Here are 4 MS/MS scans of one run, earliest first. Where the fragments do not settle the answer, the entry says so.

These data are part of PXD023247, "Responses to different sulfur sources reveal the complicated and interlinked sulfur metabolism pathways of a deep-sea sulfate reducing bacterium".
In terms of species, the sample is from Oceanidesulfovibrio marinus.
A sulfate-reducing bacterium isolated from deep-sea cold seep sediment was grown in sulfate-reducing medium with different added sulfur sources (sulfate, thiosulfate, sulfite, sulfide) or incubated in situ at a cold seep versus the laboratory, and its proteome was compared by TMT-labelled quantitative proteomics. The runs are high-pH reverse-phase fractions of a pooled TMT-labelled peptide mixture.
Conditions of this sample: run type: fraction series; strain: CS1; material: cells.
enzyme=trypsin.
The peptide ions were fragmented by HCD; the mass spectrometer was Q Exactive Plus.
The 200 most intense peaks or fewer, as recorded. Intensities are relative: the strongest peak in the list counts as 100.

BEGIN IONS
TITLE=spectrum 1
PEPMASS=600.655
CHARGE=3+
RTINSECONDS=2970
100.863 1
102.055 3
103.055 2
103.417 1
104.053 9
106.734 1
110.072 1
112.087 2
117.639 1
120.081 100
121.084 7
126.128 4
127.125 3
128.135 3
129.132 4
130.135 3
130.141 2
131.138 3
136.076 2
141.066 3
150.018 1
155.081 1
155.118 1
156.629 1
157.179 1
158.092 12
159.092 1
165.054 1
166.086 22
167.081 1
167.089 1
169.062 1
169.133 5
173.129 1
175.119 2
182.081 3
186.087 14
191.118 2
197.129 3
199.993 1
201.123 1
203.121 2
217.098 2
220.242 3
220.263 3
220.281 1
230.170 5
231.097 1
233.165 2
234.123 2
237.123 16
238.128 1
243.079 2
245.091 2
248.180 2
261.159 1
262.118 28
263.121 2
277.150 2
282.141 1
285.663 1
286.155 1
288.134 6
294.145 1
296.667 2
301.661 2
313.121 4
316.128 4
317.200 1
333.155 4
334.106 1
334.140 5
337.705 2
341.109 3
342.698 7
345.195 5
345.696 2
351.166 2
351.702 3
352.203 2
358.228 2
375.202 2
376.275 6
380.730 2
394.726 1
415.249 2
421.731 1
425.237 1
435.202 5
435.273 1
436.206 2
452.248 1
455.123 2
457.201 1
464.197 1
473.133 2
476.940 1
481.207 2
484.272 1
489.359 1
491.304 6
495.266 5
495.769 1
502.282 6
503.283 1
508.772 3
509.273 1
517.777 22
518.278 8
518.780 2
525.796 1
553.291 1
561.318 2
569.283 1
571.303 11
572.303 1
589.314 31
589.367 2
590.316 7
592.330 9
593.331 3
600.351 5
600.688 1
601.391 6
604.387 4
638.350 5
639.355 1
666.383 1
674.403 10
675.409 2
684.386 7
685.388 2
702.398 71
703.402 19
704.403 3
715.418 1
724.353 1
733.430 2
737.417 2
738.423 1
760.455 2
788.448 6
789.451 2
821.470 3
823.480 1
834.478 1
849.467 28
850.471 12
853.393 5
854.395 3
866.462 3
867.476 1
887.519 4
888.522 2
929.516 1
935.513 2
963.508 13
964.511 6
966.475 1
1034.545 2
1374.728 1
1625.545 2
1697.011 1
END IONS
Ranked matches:
1) [TMT6plex]-FW[Dioxidation]EEITELDK[TMT6plex] [leaning, 70%]
Observed mass: 1798.943 Da
Interpreted peaks: 102.055 is imm. E, 120.081 is imm. F, 121.084 is imm. F isotope, 126.128 is reporter ion, 127.125 is reporter ion, 128.135 is reporter ion, 129.132 is reporter ion, 130.135 is reporter ion, 130.141 is reporter ion, 131.138 is reporter ion, 159.092 is imm. W, 230.170 is tag ion, 376.275 is y1, 491.304 is y2, 604.387 is y3, 715.418 is y4-H2O, 724.353 is b3, 733.430 is y4, 834.478 is y5, 853.393 is b4, 854.395 is b4 isotope, 966.475 is b5

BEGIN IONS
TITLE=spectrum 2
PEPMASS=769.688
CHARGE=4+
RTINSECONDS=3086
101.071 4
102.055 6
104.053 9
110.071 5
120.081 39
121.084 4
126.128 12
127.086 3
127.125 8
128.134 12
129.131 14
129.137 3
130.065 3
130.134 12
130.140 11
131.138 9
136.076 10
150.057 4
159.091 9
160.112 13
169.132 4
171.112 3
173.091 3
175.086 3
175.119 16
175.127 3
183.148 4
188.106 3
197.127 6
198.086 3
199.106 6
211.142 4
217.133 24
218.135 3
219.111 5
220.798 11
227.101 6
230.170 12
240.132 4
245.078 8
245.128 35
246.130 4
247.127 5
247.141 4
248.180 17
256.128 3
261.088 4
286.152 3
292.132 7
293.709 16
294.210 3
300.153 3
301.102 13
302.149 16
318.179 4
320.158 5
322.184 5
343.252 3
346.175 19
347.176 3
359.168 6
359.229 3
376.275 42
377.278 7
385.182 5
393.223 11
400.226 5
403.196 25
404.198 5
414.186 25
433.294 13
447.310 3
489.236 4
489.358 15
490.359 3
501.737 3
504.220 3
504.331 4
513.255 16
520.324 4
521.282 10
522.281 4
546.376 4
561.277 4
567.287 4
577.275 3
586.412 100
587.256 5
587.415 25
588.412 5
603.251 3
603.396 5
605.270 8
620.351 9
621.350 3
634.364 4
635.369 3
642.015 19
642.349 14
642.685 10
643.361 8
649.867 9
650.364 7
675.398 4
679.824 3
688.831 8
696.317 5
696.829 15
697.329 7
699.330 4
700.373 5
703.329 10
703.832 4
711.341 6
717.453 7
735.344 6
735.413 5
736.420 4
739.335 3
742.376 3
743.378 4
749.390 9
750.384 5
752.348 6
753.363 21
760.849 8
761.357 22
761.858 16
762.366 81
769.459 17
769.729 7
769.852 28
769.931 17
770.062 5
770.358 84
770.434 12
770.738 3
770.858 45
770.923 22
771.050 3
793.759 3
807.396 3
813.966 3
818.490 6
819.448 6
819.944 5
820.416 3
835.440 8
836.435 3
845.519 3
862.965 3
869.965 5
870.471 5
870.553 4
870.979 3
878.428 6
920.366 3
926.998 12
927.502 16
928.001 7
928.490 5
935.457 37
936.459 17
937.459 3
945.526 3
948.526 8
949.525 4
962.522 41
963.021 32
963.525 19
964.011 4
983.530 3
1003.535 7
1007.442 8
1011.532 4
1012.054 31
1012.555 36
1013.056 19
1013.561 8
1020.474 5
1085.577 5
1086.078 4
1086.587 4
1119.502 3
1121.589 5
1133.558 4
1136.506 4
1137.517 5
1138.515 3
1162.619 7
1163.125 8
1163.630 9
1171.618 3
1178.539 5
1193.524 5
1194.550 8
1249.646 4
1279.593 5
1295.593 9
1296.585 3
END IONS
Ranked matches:
1) [TMT6plex]-AGAVDGVEITRPIETNAVFATM[Oxidation]PLK[TMT6plex] with an M+1 precursor [fairly confident, 90%]
Modified residues: a TMT 6/10/11-plex tag on the N-terminus, oxidation on M22 and a TMT 6/10/11-plex tag on K25; Elemental formula: C131[13C]8H230N32[15N]2O41S; Share of listed intensity explained: 36%; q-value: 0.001; Observed mass: 3074.723 Da (M+1 peak); Stretches of unproven order: A1-D5, V7-E8, I9-R11, P12-E14, A20-T21
Interpreted peaks: 102.055 is imm. E, 104.053 is imm. M, 120.081 is imm. F, 121.084 is imm. F isotope, 126.128 is reporter ion, 127.125 is reporter ion, 128.134 is reporter ion, 129.131 is reporter ion, 129.137 is reporter ion, 130.134 is reporter ion, 130.140 is reporter ion, 131.138 is reporter ion, 230.170 is tag ion, 293.709 is y3++, 294.210 is y3++ isotope, 302.149 is int FAT-H2O, 318.179 is int AVF, 320.158 is int FAT, 376.275 is y1, 377.278 is y1 isotope, 489.358 is y2, 490.359 is y2 isotope, 586.412 is y3, 587.415 is y3 isotope, 643.361 is b5, 649.867 is b11++, 650.364 is b11++ isotope, 700.373 is b6, 819.448 is b14++, 819.944 is b14++ isotope, 869.965 is b15++, 870.471 is b15++ isotope, 870.979 is b15++ 2nd isotope, 926.998 is b16++, 927.502 is b16++ isotope, 928.001 is b16++ 2nd isotope, 928.490 is b8, 962.522 is b17++, 963.021 is b17++ isotope, 963.525 is b17++ 2nd isotope, 1003.535 is b18-NH3++, 1012.054 is b18++, 1012.555 is b18++ isotope, 1013.056 is b18++ 2nd isotope, 1013.561 is b18++ 3rd isotope, 1085.577 is b19++, 1086.078 is b19++ isotope, 1086.587 is b19++ 2nd isotope, 1162.619 is b21-H2O++, 1163.125 is b21-H2O++ isotope, 1163.630 is b21-H2O++ 2nd isotope, 1171.618 is b21++

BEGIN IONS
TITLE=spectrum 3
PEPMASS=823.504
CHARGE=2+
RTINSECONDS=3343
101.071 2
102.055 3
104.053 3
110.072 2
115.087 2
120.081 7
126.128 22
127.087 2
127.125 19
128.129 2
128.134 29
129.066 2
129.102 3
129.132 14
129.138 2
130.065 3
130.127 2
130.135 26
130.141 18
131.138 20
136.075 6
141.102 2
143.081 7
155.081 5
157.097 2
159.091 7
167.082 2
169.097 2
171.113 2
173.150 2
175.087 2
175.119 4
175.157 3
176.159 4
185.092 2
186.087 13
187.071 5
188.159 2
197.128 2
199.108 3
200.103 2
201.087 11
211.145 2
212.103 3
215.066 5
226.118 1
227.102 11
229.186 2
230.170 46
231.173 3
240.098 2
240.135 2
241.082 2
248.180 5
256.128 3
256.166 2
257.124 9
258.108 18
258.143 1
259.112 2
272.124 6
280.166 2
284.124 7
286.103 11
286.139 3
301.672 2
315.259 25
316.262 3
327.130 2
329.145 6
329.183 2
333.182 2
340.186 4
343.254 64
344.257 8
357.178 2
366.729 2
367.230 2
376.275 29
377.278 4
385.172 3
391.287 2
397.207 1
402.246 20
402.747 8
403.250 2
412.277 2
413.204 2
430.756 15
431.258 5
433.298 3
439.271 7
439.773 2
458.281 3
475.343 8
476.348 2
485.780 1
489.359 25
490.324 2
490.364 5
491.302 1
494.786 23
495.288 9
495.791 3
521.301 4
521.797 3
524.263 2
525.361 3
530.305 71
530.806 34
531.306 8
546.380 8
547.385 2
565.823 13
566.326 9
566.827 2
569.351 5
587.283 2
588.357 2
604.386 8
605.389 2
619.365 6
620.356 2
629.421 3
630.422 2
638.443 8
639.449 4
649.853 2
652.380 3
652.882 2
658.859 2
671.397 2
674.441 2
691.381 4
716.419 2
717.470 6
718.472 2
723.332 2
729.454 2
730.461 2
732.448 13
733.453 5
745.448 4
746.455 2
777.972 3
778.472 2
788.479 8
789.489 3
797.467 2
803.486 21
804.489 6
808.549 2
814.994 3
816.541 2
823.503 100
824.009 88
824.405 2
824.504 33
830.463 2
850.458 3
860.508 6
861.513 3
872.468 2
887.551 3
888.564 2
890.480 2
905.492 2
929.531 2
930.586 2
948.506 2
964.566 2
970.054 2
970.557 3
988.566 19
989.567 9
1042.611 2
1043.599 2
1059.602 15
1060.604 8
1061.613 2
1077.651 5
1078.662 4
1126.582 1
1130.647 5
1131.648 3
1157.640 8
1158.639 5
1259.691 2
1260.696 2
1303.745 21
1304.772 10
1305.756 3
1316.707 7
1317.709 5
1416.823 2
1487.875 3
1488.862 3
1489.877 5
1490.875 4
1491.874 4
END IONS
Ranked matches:
1) [TMT6plex]-LPQ[Deamidated]FNVIDLK[TMT6plex] [confident, 98%]
Modified residues: a TMT 6/10/11-plex tag on the N-terminus, deamidation on Q3 and a TMT 6/10/11-plex tag on K10; Elemental formula: C72[13C]8H130N14[15N]2O20; Share of listed intensity explained: 47%; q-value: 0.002; Observed mass: 1644.993 Da; Stretches of unproven order: P2-Q3
Interpreted peaks: 120.081 is imm. F, 126.128 is reporter ion, 127.125 is reporter ion, 128.129 is reporter ion, 128.134 is reporter ion, 129.132 is reporter ion, 129.138 is reporter ion, 130.135 is reporter ion, 130.141 is reporter ion, 131.138 is reporter ion, 230.170 is tag ion, 231.173 is tag ion isotope, 315.259 is a1, 316.262 is a1 isotope, 343.254 is b1, 344.257 is b1 isotope, 376.275 is y1, 377.278 is y1 isotope, 489.359 is y2, 490.364 is y2 isotope, 569.351 is b3, 587.283 is int PQ[Deamidated]FNV, 604.386 is y3, 605.389 is y3 isotope, 652.380 is y9++, 652.882 is y9++ isotope, 716.419 is b4, 717.470 is y4, 718.472 is y4 isotope, 814.994 is precursor-NH3++, 816.541 is y5, 823.503 is precursor++, 824.009 is precursor++ isotope, 824.504 is precursor++ 2nd isotope, 830.463 is b5, 929.531 is b6, 930.586 is y6, 1042.611 is b7, 1077.651 is y7, 1078.662 is y7 isotope, 1157.640 is b8, 1158.639 is b8 isotope, 1303.745 is y9

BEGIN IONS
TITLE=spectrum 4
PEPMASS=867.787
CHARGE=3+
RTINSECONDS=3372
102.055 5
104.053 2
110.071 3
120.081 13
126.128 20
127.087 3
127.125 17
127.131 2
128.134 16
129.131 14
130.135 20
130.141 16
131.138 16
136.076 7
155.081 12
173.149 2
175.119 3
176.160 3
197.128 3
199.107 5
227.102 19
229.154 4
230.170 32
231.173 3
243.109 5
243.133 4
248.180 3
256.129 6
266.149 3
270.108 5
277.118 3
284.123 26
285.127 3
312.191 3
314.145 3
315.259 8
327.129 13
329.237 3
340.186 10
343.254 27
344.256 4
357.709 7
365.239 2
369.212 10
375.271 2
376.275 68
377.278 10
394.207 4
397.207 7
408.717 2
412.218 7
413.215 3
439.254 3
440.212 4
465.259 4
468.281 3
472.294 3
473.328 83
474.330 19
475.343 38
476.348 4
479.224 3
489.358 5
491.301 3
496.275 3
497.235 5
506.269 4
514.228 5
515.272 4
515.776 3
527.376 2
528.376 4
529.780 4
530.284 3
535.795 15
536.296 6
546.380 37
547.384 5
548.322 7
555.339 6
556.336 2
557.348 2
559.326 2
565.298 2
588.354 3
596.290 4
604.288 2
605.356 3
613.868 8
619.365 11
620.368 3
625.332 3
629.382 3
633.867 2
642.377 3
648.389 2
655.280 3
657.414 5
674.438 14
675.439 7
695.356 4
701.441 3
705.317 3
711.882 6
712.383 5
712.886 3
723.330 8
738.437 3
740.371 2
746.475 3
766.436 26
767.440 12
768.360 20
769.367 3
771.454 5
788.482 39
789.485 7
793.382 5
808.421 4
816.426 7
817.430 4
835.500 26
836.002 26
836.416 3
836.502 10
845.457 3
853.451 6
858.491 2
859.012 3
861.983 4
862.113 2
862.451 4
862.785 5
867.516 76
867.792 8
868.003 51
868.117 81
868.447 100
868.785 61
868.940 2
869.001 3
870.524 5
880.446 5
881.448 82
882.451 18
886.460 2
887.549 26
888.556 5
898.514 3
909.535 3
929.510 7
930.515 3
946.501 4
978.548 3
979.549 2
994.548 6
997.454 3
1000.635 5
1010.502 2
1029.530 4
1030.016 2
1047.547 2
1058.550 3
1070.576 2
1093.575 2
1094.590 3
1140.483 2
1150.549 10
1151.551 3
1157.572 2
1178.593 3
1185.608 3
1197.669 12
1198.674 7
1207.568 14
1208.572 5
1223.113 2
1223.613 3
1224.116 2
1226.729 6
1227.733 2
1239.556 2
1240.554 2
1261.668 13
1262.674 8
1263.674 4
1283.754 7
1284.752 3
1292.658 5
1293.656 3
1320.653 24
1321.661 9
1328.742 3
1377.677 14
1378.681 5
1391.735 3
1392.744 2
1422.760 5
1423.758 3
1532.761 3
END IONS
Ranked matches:
1) [TMT6plex]-VAGATSETTMPGPFDYAWLK[TMT6plex] with an M+1 precursor [tentative, 45%]
Observed mass: 2600.339 Da (M+1 peak)
Interpreted peaks: 102.055 is imm. E, 104.053 is imm. M, 120.081 is imm. F, 126.128 is reporter ion, 127.125 is reporter ion, 127.131 is reporter ion, 128.134 is reporter ion, 129.131 is reporter ion, 130.135 is reporter ion, 130.141 is reporter ion, 131.138 is reporter ion, 136.076 is imm. Y, 230.170 is tag ion, 231.173 is tag ion isotope, 329.237 is b1, 376.275 is y1, 377.278 is y1 isotope, 489.358 is y2, 629.382 is b5, 711.882 is y10++, 712.383 is y10++ isotope, 712.886 is y10++ 2nd isotope, 746.475 is y4, 845.457 is b7, 909.535 is y5, 946.501 is b8, 1029.530 is b9-H2O, 1047.547 is b9, 1178.593 is b10, 1422.760 is y10, 1423.758 is y10 isotope